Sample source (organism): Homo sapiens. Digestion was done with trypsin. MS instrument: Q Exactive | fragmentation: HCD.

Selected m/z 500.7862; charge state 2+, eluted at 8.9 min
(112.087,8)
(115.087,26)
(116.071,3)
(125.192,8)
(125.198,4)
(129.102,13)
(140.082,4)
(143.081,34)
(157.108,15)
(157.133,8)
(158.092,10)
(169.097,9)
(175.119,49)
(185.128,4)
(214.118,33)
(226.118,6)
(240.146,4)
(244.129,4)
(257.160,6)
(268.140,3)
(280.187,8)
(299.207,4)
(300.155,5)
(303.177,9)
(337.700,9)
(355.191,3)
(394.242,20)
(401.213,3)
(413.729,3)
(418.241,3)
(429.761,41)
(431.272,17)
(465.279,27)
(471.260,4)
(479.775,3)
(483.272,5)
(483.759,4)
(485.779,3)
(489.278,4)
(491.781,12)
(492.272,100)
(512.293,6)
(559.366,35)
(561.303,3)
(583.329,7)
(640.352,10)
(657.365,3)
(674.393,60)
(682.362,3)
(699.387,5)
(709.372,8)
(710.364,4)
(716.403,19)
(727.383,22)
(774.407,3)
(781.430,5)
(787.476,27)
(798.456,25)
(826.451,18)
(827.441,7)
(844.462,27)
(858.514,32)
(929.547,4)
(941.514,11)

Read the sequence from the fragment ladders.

Taking the precursor at m/z 500.7862 with its charge of 2+, we get a neutral mass of 999.558 Da.

y fragments, read from the C-terminus, starting with one water and one proton (19.018):
y1 175.119: +156.101 = R
y ion 418.241: +243.122 = a gap (could be D + K, or R + S, in either order)
y ion 489.278: +71.037 = A
y ion 716.403: +227.125 = a gap (could be A + R, or L/I + N, or Q + V, in either order)
y ion 844.462: +128.059 = Q
Last y -> MH+ (whole peptide): 156.10 = R

The b ions, taken from the N-terminus, build up from a proton (1.007):
b ion 512.293: +511.286 = an open gap
b ion 583.329: +71.036 = A
b ion 640.352: +57.023 = G
b ion 727.383: +87.031 = S
b ion 826.451: +99.068 = V
Between the last b ion and the whole peptide (MH+ - H2O): 156.10 = R

What the steps support is RQ{227.125}AGSVR; they leave the rest open.

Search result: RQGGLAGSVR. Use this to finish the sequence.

Gap 227.125 -> GGL (227.127)
The whole peptide comes to 999.557 Da, against 999.558 measured.

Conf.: 99%
Ions assigned:
- 492.272: precursor-NH3++
- 175.119: y1
- 844.462: y9
- 798.456: a9
- 727.383: b8
- 716.403: y8
- 826.451: b9
- 157.108: y1-H2O
- 491.781: precursor-H2O++
- 640.352: b7
- 158.092: y1-NH3
- 112.087: Imm-R-NH3
- 709.372: b8-H2O
- 827.441: y9-NH3
- 583.329: b6
- 226.118: internal GSV-H2O
- 512.293: b5
- 257.160: y2-NH3
- 699.387: a8
- 244.129: internal GSV
- 489.278: y5
- 268.140: b2-NH3
- 418.241: y4
- 413.729: b9++
- 355.191: b8-H2O++
- 401.213: y4-NH3